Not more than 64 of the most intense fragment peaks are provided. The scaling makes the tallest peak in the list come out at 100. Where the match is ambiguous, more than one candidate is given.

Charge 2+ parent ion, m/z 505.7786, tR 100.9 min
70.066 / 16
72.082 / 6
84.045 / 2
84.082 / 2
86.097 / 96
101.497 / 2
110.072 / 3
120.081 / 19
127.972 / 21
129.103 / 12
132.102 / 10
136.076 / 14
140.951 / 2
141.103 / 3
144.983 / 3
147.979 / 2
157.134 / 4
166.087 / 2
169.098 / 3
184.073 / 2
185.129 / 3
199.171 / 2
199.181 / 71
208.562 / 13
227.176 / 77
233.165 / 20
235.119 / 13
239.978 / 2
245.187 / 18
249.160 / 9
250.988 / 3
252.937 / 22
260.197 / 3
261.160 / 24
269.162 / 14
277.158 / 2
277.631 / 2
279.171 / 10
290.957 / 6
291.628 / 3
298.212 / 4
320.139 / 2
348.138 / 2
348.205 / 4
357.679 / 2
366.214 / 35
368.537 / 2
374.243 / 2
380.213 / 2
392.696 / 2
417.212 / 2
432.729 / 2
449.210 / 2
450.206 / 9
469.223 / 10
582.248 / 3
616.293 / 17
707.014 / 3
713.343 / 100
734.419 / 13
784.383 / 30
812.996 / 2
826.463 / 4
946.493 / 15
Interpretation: LLAPFCPHL
Estimated probability: 99%
Mods: none
Elemental formula: C49H75N11O10S
Calculated monoisotopic mass: 1009.5419 Da
Cleavages seen: 7 of 8
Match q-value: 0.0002
Protein match: Leucine--tRNA ligase, cytoplasmic (LARS1, Q9P2J5)
Observed mass: 1009.543 Da
Order not shown by the fragments: none
Matched peaks:
- 132.10: y1
- 269.16: y2
- 366.21: y3
- 469.22: y4
- 616.29: y5
- 713.34: y6
- 784.38: y7
- 392.70: y7++
- 227.18: b2
- 298.21: b3
- 348.21: y3-H2O
- 199.18: a2
- 141.10: internal-AP-CO
- 157.13: internal-LA-CO
- 169.10: internal-AP
- 185.13: internal-LA
- 235.12: internal-PH
- 348.14: internal-PFC
- 582.25: internal-PFCPH
- 70.07: immonium P
- 86.10: immonium L/I
- 110.07: immonium H
- 120.08: immonium F

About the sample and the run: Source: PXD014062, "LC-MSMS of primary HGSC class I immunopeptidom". The sample was sourced from Homo sapiens. Tumor homogenized in CHAPS lysis buffer; MHC class I peptides immunoprecipitated with W6/32 antibody beads, dried; nano-LC C18 56-min gradient on Q Exactive HF, data-dependent top-20 MS/MS. Experimental condition: material: ovarian tumor tissue; clinical group: high-grade serous ovarian carcinoma; extract: MHC class I immunoprecipitated peptides (W6/32). Keep in mind that nobody digested this sample with a protease before measuring it. The data come from Q Exactive HF.